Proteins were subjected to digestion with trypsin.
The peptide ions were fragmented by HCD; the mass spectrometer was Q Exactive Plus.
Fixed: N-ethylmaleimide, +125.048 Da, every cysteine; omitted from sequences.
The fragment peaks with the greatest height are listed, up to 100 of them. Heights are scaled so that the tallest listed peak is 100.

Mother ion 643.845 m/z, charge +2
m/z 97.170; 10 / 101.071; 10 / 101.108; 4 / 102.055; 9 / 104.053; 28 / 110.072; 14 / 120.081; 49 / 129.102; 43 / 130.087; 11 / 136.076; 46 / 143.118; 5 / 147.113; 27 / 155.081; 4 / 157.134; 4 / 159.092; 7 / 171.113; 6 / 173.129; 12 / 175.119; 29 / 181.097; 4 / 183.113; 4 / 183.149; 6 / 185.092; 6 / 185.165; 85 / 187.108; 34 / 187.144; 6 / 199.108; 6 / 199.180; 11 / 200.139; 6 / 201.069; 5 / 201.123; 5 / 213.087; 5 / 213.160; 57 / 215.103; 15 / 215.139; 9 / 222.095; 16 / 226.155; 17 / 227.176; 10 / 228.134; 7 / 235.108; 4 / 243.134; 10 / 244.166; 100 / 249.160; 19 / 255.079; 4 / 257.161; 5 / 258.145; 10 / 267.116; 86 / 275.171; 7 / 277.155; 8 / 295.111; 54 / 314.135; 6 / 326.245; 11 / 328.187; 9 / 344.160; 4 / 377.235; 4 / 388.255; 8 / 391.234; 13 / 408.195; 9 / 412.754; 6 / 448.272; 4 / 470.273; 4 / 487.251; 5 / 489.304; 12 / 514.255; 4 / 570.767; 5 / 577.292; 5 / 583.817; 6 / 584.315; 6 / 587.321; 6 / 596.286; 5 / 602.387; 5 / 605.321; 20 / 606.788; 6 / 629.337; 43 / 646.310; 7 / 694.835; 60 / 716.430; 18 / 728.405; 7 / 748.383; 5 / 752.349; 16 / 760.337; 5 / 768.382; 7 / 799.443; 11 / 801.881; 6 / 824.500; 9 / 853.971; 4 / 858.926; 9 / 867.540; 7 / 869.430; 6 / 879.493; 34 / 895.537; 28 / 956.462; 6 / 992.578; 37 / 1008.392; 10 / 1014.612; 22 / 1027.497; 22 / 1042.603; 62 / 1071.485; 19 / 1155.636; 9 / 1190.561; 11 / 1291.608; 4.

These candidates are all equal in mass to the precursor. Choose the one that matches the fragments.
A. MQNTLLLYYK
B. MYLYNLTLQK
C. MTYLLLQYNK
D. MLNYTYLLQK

Option B.

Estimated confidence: very strong
Annotated peaks:
101.071,imm. Q
101.108,imm. K
104.053,imm. M
129.102,y1-H2O
130.087,y1-NH3
136.076,imm. Y
147.113,y1
257.161,y2-H2O
258.145,y2-NH3
267.116,a2
275.171,y2
295.111,b2
388.255,y3
408.195,b3
489.304,y4
602.387,y5
716.430,y6
879.493,y7
992.578,y8
1155.636,y9